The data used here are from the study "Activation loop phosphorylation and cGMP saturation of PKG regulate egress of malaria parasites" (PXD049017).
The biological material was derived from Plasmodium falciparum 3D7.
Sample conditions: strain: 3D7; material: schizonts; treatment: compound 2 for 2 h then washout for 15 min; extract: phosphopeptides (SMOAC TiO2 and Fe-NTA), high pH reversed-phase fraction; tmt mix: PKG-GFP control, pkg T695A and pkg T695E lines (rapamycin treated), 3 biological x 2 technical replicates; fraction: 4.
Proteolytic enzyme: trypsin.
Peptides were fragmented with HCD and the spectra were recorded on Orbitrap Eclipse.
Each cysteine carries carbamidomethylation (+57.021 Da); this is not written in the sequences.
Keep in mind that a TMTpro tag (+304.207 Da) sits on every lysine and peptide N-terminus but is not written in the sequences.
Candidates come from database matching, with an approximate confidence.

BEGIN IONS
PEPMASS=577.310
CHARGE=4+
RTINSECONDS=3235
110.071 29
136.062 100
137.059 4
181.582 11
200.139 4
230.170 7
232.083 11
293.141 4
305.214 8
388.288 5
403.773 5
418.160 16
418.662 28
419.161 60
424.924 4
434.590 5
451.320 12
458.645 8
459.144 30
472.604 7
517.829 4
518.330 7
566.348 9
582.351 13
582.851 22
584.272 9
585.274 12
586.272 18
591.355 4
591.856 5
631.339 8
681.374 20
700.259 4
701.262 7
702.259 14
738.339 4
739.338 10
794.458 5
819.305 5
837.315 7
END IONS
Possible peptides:
  KS[+79.9663]VEEHNIDDK, probability 99%
Monoisotopic mass: 2305.2137 Da
Explained intensity: 21%
Protein match: RNA-binding protein musashi, putative (PF3D7_0916700, Q8I2Y5)
Peak assignments: y1+ +K 451.320, y2+ +D 566.348, y3+ +D 681.374, y4+ +I 794.458, b5++ 631.339, b2-H3PO4++ 403.773, b4-H3PO4++ 517.829, b5-H3PO4++ 582.351, immonium H 110.071, tag ion 305.214